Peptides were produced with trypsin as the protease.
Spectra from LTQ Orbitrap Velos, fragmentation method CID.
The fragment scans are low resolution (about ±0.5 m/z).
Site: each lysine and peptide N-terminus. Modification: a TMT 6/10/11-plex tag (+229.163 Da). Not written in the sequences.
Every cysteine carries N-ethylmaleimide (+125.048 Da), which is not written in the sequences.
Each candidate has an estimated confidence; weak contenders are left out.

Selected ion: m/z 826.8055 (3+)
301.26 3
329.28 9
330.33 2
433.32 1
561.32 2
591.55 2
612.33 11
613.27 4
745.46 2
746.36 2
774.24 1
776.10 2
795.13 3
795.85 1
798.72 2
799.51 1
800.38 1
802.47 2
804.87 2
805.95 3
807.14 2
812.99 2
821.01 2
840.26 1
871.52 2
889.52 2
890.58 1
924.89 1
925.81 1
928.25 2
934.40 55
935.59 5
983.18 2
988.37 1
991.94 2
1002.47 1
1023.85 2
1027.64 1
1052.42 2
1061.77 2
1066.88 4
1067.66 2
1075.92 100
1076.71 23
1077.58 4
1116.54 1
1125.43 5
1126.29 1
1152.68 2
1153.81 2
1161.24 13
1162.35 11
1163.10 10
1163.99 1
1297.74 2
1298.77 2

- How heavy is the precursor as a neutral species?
  2477.395 Da [(m/z − 1.00728) × 3].

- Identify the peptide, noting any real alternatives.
  VPADGMAGPRPVVLSGPSGAGK - 99%

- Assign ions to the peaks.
  m/z 301.26: a1
m/z 329.28: b1
m/z 591.55: b10^2
m/z 612.33: b4
m/z 613.27: b4 iso1
m/z 889.52: y8
m/z 890.58: y8 iso1
m/z 934.40: y18^2
m/z 1075.92: y21^2
m/z 1297.74: y12
m/z 1298.77: y12 iso1

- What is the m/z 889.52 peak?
  m/z 889.52 is due to y8, that is, the last 8 residues (SGPSGAGK), charge 1+.

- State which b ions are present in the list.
  b1, b4 and b10.

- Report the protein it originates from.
  Isoform 2 of Guanylate kinase (Guk1, Q64520-2), residues 17 to 38.